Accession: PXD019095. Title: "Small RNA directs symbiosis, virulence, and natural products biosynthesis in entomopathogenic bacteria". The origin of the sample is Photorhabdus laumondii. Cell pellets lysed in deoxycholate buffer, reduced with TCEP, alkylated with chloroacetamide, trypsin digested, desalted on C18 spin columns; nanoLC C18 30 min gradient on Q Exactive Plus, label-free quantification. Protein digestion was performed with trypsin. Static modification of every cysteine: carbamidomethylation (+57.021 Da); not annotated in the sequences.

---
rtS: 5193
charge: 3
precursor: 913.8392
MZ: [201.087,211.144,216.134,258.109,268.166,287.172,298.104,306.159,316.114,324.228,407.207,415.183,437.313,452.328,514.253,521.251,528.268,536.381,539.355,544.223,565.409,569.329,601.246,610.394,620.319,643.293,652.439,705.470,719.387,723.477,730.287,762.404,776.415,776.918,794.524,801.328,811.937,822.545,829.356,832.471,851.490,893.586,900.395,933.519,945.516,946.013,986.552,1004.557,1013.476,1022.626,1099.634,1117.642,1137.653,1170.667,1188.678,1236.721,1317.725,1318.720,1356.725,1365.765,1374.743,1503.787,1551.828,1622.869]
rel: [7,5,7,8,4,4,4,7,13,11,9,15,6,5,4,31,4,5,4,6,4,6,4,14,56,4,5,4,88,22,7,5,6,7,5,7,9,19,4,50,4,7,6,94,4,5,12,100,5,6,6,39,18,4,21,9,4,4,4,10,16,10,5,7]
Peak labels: AE internal 201.087; PL internal 211.144; SK internal 216.134; GEA internal 258.109; b(3) 287.172; AED-H2O internal 298.104; y(2) 306.159; AED internal 316.114; PLL internal 324.228; y(3) 407.207; VAED internal 415.183; PLLI internal 437.313; KPLL internal 452.328; y(4) 521.251; PLLIV internal 536.381; b(11)^2+ 569.329; b(6) 610.394; y(5) 620.319; b(7)-H2O 705.470; y(6) 719.387; b(7) 723.477; b(15)^2+ 776.415; b(15)^2+ iso1 776.918; b(16)^2+ 811.937; b(8) 822.545; y(7) 832.471; b(9) 893.586; y(8) 933.519; b(19)-H2O^2+ 945.516; b(19)-NH3^2+ 946.013; y(9)-H2O 986.552; y(9) 1004.557; b(10) 1022.626; y(10)-H2O 1099.634; y(10) 1117.642; b(11) 1137.653; y(11)-H2O 1170.667; y(11) 1188.678; b(12) 1236.721; y(12) 1317.725; y(12) iso1 1318.720; y(13)-H2O 1356.725; b(13) 1365.765; y(13) 1374.743; y(14) 1503.787; b(15) 1551.828; b(16) 1622.869
What it could be:
  ASKPLLIVAEDVEGEALATLVVNTMR 99%
Modified residues: none
Chemical formula: C120H207N31O39S
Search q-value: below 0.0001